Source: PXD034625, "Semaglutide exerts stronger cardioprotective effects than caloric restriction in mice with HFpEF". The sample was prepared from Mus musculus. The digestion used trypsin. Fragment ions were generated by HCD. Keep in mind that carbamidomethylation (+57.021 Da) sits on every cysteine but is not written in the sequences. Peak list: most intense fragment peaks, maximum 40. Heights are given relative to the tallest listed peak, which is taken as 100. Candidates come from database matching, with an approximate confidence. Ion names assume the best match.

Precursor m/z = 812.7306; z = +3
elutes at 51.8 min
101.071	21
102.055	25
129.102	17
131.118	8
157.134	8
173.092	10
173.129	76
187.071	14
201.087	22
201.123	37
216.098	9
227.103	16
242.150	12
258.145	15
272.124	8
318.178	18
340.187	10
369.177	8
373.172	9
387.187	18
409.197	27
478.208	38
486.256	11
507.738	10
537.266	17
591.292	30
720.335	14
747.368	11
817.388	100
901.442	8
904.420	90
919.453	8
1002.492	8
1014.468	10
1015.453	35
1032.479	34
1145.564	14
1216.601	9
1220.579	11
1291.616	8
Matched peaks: 101.071: Imm-Q, 102.055: Imm-E, 129.102: y1-H2O, 173.092: int(TA), 173.129: a2, 187.071: int(GE), 201.087: int(AE), 201.123: b2, 216.098: int(QS), 227.103: int(PE), 242.150: int(LQ), 258.145: b3, 272.124: int(AEA), 318.178: y3, 340.187: int(PEL), 369.177: b4-H2O, 373.172: int(ATAE), 387.187: b4, 409.197: y7++, 478.208: y4, 486.256: b5, 507.738: y9-H2O++, 591.292: y5, 720.335: y6, 747.368: b7, 817.388: y7, 901.442: b9-H2O, 904.420: y8, 919.453: b9, 1002.492: b10-H2O, 1014.468: y9-H2O, 1015.453: y9-NH3, 1032.479: y9, 1145.564: y10, 1216.601: y11, 1220.579: b12, 1291.616: b13
Proposed peptide: SLGEVNFTATAEALQSPELCGNK (prob. 99%)
Molecular formula: C103H166N28O38S
Precursor error: +2.5 ppm
Share of listed intensity explained: 96%
Bond coverage: 15 of 22
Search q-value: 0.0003
Stretches of unproven order: S1-L2, N6-F7, T8-A9, T10-E12, G21-K23